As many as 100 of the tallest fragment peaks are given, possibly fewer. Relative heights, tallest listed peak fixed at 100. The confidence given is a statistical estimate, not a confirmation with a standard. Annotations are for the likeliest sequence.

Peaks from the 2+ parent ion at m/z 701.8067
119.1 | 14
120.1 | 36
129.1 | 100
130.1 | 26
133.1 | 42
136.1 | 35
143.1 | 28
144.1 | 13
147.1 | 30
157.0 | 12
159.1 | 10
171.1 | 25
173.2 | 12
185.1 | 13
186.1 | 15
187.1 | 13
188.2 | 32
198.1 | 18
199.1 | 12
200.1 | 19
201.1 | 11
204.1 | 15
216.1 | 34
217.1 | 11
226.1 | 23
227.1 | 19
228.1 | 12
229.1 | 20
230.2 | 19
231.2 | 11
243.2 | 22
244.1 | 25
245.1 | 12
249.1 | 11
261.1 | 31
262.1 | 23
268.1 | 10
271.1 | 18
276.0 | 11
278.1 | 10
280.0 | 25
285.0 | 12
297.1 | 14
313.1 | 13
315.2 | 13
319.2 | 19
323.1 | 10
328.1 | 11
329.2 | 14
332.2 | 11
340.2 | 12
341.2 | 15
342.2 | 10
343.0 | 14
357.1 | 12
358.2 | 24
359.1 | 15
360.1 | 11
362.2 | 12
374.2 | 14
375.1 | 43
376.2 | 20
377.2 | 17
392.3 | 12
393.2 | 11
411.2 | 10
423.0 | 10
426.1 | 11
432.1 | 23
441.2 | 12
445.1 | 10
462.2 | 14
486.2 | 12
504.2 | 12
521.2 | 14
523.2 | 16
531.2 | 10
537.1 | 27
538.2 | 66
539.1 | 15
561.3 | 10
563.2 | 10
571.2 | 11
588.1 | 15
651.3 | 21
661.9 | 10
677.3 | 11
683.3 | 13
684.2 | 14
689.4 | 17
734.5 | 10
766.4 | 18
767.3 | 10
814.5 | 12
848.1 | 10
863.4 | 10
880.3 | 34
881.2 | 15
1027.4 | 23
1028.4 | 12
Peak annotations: 147.1 is y1 +K | 261.1 is y2 +N | 375.1 is y3 +N | 538.2 is y4 +Y | 651.3 is y5 +I | 766.4 is y6 +D | 880.3 is y7 +N | 1027.4 is y8 +F | 216.1 is b2 +NT | 523.2 is b4 +C[+57.0215]F | 129.1 is y1-H2O | 357.1 is y3-H2O | 521.2 is y4-NH3 | 198.1 is b2-H2O | 188.2 is a2 | 120.1 is immonium F | 136.1 is immonium Y | 539.1 is y4 iso1 | 767.3 is y6 iso1 | 881.2 is y7 iso1
Best match: NTC[+57.0215]FNDIYNNK
Certainty: firm
Close rivals: none in contention
Bonds covered: 9 of 10

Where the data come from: organism=Plasmodium berghei anka. Sample details: strain: ANKA. Expect fragment mass errors of up to 0.5 m/z.